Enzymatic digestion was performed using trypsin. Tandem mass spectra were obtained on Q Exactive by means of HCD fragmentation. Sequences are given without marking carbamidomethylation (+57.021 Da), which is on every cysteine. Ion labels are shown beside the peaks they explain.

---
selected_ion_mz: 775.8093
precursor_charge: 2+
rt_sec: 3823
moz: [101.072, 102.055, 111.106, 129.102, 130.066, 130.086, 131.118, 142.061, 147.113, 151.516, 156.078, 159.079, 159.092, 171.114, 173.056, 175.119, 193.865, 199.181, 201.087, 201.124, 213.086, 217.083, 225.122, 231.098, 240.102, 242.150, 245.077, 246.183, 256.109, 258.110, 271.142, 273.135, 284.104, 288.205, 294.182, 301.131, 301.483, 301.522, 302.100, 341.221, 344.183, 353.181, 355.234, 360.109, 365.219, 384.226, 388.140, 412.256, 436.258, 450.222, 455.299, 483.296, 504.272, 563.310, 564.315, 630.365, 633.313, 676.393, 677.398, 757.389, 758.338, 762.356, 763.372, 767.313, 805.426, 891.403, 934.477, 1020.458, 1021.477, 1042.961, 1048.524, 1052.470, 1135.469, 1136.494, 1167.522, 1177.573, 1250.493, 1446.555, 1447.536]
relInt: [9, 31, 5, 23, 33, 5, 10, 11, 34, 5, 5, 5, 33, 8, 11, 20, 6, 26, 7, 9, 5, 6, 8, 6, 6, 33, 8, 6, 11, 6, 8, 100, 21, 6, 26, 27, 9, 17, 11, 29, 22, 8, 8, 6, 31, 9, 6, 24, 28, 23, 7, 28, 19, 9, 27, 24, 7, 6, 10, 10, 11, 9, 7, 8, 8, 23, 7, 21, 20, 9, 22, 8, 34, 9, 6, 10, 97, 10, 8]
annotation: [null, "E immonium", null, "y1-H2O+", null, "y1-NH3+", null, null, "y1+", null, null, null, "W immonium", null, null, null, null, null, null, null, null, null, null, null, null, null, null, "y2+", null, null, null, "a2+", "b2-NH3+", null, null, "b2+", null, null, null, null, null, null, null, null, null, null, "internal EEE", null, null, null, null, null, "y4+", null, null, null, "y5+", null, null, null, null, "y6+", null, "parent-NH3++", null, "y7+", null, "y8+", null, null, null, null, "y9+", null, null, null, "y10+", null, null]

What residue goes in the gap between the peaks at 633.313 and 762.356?
Measured gap 129.043 versus residue mass 129.043: a match to glutamate (E).

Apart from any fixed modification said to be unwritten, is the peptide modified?
None to report.

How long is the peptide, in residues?
It contains 12 residues.

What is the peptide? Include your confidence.
NWDDEEEEEEVK
Posterior probability: 99%